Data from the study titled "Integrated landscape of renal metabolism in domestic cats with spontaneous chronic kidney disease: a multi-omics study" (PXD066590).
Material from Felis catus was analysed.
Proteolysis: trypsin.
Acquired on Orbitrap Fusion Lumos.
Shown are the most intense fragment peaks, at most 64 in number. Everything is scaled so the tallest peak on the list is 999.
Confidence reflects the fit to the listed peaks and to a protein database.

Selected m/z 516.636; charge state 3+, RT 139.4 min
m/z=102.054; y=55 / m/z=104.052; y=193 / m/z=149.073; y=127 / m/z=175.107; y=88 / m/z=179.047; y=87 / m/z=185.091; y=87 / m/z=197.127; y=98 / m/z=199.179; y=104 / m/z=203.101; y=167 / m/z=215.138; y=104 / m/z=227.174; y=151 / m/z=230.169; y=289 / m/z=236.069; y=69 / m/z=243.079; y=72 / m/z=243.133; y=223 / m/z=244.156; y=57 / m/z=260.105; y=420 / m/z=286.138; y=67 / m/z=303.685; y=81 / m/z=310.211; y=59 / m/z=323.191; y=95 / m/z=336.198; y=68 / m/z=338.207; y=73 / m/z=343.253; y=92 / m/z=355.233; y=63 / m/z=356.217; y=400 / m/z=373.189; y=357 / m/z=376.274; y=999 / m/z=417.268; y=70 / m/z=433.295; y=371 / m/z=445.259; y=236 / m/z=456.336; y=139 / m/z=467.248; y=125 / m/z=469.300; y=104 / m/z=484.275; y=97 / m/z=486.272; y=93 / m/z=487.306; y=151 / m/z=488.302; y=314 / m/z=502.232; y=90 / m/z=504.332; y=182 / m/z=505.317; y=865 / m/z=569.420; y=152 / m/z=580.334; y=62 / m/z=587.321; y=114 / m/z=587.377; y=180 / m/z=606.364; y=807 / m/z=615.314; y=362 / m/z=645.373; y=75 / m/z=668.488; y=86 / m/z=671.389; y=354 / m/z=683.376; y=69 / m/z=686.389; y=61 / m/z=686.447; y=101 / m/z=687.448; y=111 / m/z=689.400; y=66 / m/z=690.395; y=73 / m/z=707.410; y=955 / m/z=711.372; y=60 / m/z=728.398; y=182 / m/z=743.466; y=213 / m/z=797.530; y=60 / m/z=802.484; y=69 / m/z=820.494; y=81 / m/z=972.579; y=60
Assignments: 102.054 is imm E; 104.052 is imm M; 175.107 is internal TT-CO; 185.091 is internal TT-H2O; 197.127 is internal IT-H2O; 199.179 is internal LL-CO; 203.101 is internal TT; 215.138 is internal IT; 227.174 is internal LL; 230.169 is intact tag; 243.079 is b_2-NH3; 243.133 is internal LE; 244.156 is y_2-H2O^2; 260.105 is b_2; 303.685 is y_3^2; 338.207 is internal LLE-H2O; 355.233 is internal QLL; 356.217 is internal LLE; 373.189 is b_3; 376.274 is y_1; 469.300 is internal LLEI; 484.275 is internal QLLE; 486.272 is b_4; 487.306 is y_2-H2O; 505.317 is y_2; 587.321 is a_5; 606.364 is y_3; 615.314 is b_5; 689.400 is y_4-H2O; 707.410 is y_4; 711.372 is b_6-NH3; 728.398 is b_6; 802.484 is y_5-H2O; 820.494 is y_5
Top hit: MQLLEIITTEK[TMT6plex]
Certainty: 0.99
Could also be: none close
Modified residues: a TMT 6/10/11-plex tag on K11
Bonds covered: 9 of 10
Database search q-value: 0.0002
Protein: enoyl-CoA hydratase (HADHA, A0ABI7XMS2)